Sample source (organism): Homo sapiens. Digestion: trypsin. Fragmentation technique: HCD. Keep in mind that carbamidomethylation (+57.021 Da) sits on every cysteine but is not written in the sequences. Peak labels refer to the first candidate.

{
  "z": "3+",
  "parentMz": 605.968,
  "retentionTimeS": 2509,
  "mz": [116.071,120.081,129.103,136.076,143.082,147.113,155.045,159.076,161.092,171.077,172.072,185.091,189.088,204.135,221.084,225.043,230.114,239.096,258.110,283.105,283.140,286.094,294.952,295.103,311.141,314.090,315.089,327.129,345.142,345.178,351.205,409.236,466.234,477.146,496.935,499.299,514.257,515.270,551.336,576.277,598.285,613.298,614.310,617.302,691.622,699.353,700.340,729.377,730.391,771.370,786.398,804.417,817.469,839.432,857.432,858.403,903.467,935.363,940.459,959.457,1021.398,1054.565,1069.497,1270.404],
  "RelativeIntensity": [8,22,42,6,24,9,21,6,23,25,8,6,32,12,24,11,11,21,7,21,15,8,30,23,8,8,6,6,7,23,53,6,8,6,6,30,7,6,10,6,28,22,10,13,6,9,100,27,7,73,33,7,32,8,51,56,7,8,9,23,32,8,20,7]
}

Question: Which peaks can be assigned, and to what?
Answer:
700.34	y(6)
771.37	y(7)
858.40	y(8)
351.21	y(3)
857.43	b(9)
129.10	y(1)-H2O
786.40	b(8)
189.09	internal TS
598.29	b(6)-H2O
729.38	b(7)
171.08	internal TS-H2O
161.09	internal TS-CO
959.46	y(9)
345.18	b(3)
613.30	y(5)
120.08	immonium F
1069.50	y(11)-H2O
204.14	y(2)
230.11	internal GAT
147.11	y(1)
940.46	b(10)-H2O
466.23	y(4)
839.43	b(9)-H2O
514.26	b(11)-H2O++
185.09	internal PS
159.08	internal SA

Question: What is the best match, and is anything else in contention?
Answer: KTDPSSLGATSASFN[Deamidated]FGK
Confidence in the match: near certain, 99%

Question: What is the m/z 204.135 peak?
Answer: At m/z 204.135 the ion is y(2), which denotes the last 2 residues (GK), charge 1+.

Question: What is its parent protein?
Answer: Nuclear pore complex protein Nup50 (NUP50, Q9UKX7), residues 258 to 275.

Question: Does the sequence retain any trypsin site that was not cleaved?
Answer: The missed-cleavage count is 1, with no cut after K1.